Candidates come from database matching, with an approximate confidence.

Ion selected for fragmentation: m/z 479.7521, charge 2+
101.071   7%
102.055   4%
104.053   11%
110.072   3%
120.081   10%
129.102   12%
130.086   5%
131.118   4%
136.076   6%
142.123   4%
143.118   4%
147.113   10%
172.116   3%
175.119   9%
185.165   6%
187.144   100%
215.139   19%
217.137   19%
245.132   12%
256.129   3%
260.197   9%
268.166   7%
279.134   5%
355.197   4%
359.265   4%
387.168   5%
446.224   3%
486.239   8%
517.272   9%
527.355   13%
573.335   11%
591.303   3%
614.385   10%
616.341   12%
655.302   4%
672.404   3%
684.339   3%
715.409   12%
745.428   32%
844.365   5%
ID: N[Deamidated]GGGVGDILR
Confidence: more likely than not
Alternative assignments: none close
Ion assignments: [(175.119, "y1+"), (573.335, "y5+"), (672.404, "y6+")]

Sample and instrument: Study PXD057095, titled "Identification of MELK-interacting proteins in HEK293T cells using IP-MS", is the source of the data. The specimen is from Homo sapiens. Proteins were subjected to digestion with trypsin. Run on Q Exactive HF, fragmented with HCD.